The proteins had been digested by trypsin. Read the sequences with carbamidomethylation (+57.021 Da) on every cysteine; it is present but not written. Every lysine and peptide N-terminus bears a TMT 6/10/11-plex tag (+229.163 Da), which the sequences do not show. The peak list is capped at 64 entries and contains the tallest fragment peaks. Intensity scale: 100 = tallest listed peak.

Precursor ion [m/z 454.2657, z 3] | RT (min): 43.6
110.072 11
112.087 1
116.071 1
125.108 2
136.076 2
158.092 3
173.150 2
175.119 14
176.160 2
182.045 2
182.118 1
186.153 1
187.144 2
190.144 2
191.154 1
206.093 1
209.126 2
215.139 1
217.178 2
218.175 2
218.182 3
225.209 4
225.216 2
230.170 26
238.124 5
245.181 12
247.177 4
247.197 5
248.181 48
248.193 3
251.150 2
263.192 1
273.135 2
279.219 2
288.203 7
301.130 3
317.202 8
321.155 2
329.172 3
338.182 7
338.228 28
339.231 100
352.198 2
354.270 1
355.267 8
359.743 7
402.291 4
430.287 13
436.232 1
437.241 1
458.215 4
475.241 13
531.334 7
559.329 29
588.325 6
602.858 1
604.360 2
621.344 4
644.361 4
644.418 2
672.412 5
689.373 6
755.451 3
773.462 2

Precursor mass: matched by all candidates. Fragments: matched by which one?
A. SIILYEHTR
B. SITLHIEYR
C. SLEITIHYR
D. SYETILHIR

Chosen: C (SLEITIHYR). b and y ions that find a matching peak: 3 for A, 6 for B, 11 for C and 3 for D.

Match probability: 99%
Peak annotations: H immonium 110.07 | R-NH3 immonium 112.09 | Y immonium 136.08 | y1-NH3 158.09 | y1 175.12 | intact tag 230.17 | y3²⁺ 238.12 | b1 317.20 | y2-NH3 321.16 | y2 338.18 | internal-TIH 352.20 | a2 402.29 | b2 430.29 | y3-NH3 458.22 | y3 475.24 | a3 531.33 | b3 559.33 | y4 588.33 | a4 644.42 | b4 672.41 | y5 689.37 | b5-H2O 755.45 | b5 773.46